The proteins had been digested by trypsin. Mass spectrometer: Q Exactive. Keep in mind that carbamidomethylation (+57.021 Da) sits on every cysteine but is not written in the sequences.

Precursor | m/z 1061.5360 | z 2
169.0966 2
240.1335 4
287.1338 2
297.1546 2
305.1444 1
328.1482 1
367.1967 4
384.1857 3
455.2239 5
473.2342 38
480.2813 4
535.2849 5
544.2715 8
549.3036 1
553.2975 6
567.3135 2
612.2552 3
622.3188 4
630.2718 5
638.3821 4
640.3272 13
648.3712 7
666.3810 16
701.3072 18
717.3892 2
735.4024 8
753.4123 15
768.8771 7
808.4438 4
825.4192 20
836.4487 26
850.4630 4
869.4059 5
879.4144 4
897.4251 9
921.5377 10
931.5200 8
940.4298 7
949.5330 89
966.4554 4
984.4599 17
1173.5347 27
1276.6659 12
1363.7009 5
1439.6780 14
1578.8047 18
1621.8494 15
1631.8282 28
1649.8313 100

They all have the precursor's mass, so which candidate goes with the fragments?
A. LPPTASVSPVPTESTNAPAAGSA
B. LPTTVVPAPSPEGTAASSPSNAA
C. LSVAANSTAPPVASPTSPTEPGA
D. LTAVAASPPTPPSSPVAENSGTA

LPPTASVSPVPTESTNAPAAGSA, choice A. Per candidate, the matched b and y ions number 14 for A, 0 for B, 1 for C and 1 for D.

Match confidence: near certain, 99%
Annotated peaks: [(169.0966, "internal AP"), (240.1335, "internal APA"), (287.1338, "y4-H2O"), (297.1546, "internal PAAG"), (305.1444, "y4"), (328.1482, "internal PTE"), (367.1967, "internal PPTA"), (384.1857, "internal TNAP"), (455.2239, "y6-H2O"), (473.2342, "y6"), (480.2813, "b5"), (544.2715, "y7"), (549.3036, "b6-H2O"), (553.2975, "internal PPTASV"), (567.3135, "b6"), (630.2718, "internal PTESTN"), (638.3821, "a7"), (648.3712, "b7-H2O"), (666.3810, "b7"), (735.4024, "b8-H2O"), (753.4123, "b8"), (850.4630, "b9"), (921.5377, "a10"), (931.5200, "b10-H2O"), (949.5330, "b10"), (1173.5347, "y13"), (1276.6659, "b13"), (1363.7009, "b14"), (1578.8047, "b16"), (1621.8494, "a17"), (1631.8282, "b17-H2O"), (1649.8313, "b17")]